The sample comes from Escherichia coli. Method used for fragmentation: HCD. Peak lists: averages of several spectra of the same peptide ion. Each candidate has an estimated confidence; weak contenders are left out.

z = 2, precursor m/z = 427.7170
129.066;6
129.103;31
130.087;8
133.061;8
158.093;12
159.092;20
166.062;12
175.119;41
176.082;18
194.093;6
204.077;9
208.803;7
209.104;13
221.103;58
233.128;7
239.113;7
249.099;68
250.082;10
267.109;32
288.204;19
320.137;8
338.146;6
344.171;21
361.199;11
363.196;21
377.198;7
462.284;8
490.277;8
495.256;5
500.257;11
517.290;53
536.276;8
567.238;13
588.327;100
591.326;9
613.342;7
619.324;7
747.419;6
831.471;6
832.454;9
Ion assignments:
int(AG)	129.07
y1-17	158.09
W immonium	159.09
y1	175.12
int(HA)	209.10
a2	239.11
b2-18	249.10
b2	267.11
b3-18	320.14
b3	338.15
y2-17	344.17
y2	361.20
y6^2+	363.20
y4	517.29
y5	588.33
Putative peptide: EHAGVWR - very strong
Formula: C38H55N13O10
Theoretical neutral mass: 853.4195 Da
Bonds covered: 5 of 6
Order taken from the database: G4-V5